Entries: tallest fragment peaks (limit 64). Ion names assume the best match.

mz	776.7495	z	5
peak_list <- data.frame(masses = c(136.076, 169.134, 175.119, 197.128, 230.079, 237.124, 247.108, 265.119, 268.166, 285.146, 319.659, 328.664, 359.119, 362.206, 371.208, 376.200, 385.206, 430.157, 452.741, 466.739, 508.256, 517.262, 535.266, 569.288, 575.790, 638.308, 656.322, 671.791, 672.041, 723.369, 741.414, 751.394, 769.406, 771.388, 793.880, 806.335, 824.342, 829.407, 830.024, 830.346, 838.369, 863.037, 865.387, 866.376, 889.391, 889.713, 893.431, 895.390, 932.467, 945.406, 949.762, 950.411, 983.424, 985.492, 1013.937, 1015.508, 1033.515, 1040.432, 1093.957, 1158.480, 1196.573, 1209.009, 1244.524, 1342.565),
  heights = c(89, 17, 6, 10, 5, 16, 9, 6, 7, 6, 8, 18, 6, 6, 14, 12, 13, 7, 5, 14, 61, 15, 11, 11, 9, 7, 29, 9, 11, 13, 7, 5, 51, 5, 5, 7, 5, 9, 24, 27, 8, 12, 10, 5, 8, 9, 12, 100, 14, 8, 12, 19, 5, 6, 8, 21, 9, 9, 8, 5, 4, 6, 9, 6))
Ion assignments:
* 136.076 = Imm-Y
* 169.134 = internal PV-CO
* 175.119 = y1
* 197.128 = internal PV
* 237.124 = internal YT-CO
* 247.108 = internal YT-H2O
* 265.119 = internal YT
* 268.166 = internal PVA
* 285.146 = b3++
* 319.659 = b4-H2O++
* 328.664 = b4++
* 376.200 = b5-H2O++
* 385.206 = b5++
* 466.739 = b6++
* 508.256 = b7-H2O++
* 517.262 = b7++
* 535.266 = y4
* 569.288 = b3
* 638.308 = b4-H2O
* 656.322 = b4
* 723.369 = b11-H2O++
* 741.414 = a5
* 751.394 = b5-H2O
* 769.406 = b5
* 806.335 = y18+++
* 830.024 = y19+++
* 838.369 = y7
* 863.037 = y20+++
* 865.387 = y13++
* 895.390 = y21+++
* 932.467 = b6
* 945.406 = y14++
* 983.424 = y23+++
* 1013.937 = y15++
* 1015.508 = b7-H2O
* 1033.515 = b7
* 1040.432 = y9
* 1093.957 = y16++
* 1158.480 = y17++
* 1196.573 = b8
* 1209.009 = y18++
* 1244.524 = y19++
* 1342.565 = y21++
Potential peptides: {"(+229.16)-HSDSLYTYPVATEC(+57.02)HC(+57.02)GK(+229.16)C(+57.02)DSDSTDC(+57.02)TVR": "99%"}
Modifications: a TMT 6/10/11-plex tag on the N-terminus, carbamidomethylation on C14, carbamidomethylation on C16, a TMT 6/10/11-plex tag on K18, carbamidomethylation on C19 and carbamidomethylation on C26 | Molecular formula: C153[13C]8H249N43[15N]2O58S4 | Mass error: +2.6 ppm | Explained intensity: 79% | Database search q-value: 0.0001 | From protein: Follitropin subunit beta (Fshb, P18427) | Protein's organism: Rattus norvegicus | Measured neutral mass: 3878.711 Da

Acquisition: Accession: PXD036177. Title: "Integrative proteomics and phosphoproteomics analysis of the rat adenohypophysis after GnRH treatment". The specimen is from Rattus norvegicus. Conditions of this sample: material: adenohypophysis; multiplexed conditions: negative control and GnRH (gonadorelin) treated. The protease here was trypsin. Instrument: Q Exactive HF (fragmentation by HCD).